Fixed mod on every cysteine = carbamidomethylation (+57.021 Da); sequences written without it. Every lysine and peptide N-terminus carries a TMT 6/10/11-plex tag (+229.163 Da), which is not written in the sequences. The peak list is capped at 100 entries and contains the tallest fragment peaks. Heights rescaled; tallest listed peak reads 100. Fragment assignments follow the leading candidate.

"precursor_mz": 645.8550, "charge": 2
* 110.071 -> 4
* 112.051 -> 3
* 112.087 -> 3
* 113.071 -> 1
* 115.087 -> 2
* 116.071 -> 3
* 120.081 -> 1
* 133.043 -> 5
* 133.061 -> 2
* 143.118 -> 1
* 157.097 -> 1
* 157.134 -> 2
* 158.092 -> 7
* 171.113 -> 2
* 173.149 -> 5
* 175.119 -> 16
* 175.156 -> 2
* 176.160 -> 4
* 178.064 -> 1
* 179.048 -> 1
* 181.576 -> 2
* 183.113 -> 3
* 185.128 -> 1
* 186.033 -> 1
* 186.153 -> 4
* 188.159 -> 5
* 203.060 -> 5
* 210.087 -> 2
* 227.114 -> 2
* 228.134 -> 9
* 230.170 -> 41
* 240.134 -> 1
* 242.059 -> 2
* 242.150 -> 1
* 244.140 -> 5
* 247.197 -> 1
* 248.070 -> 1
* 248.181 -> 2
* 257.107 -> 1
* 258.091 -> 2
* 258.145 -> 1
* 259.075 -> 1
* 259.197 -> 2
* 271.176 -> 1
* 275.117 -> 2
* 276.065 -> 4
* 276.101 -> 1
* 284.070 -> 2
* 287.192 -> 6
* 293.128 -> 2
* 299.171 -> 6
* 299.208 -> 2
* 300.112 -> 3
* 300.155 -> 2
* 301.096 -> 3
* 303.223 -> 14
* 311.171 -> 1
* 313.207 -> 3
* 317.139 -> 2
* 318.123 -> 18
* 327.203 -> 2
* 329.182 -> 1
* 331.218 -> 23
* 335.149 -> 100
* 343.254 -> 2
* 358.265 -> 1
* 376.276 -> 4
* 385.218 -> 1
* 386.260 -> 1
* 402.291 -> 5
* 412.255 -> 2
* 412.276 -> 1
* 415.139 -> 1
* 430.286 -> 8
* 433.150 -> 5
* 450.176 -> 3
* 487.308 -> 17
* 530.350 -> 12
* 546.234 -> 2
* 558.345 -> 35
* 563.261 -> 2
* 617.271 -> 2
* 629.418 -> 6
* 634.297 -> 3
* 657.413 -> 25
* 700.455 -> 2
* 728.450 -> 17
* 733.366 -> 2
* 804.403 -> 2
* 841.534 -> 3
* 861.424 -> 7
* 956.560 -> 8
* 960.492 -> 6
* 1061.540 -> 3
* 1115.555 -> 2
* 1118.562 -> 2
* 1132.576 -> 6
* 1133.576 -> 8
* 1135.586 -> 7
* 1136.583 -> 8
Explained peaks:
175.119 y1 +R
335.149 y2 +C
450.176 y3 +D
563.261 y4 +L
634.297 y5 +A
733.366 y6 +V
804.403 y7 +A
861.424 y8 +G
960.492 y9 +V
331.218 b1 +T
430.286 b2 +V
487.308 b3 +G
558.345 b4 +A
657.413 b5 +V
728.450 b6 +A
841.534 b7 +L
956.560 b8 +D
158.092 y1-NH3
317.139 y2-H2O
318.123 y2-NH3
433.150 y3-NH3
546.234 y4-NH3
617.271 y5-NH3
412.276 b2-H2O
303.223 a1
402.291 a2
530.350 a4
629.418 a5
700.455 a6
143.118 internal-AV-CO
157.097 internal-VG
157.134 internal-AL-CO
171.113 internal-AV
185.128 internal-AL
228.134 internal-VGA
242.150 internal-AVA
248.070 internal-DC-CO
276.065 internal-DC
299.171 internal-GAVA
300.155 internal-ALD
327.203 internal-VGAV
112.087 imm R-NH3
133.043 imm C(cam)
230.170 cleaved tag
Suggested sequence: TVGAVALDCR
Estimated confidence: high
PTMs: only the fixed ones
Calculated mass: 1289.6965 Da
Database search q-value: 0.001
Source protein: Isoaspartyl peptidase/L-asparaginase (Asrgl1, Q8C0M9)
Protein positions: 185-194
Neutral mass: 1289.695 Da
Peptide ends: one end was not made by the enzyme
Residues the ladder does not order: none

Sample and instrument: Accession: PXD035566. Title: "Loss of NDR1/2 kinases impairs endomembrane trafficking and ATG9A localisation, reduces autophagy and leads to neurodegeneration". Species of origin: Mus musculus. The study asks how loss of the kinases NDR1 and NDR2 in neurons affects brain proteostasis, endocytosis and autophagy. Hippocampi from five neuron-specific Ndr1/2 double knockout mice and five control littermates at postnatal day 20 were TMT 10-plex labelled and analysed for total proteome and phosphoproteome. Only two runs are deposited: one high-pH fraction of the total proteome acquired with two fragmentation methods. Conditions of this sample: strain: C57BL/6J background; material: hippocampus; time: postnatal day 20; extract: total proteome (phospho-enrichment flow-through), high-pH reversed-phase fraction; tmt mix: 5 control and 5 Ndr1/2 double knockout hippocampi; fraction: high-pH fraction 4. Enzymatic digestion was performed using trypsin. The spectra come from Orbitrap Eclipse, and fragmentation was by HCD.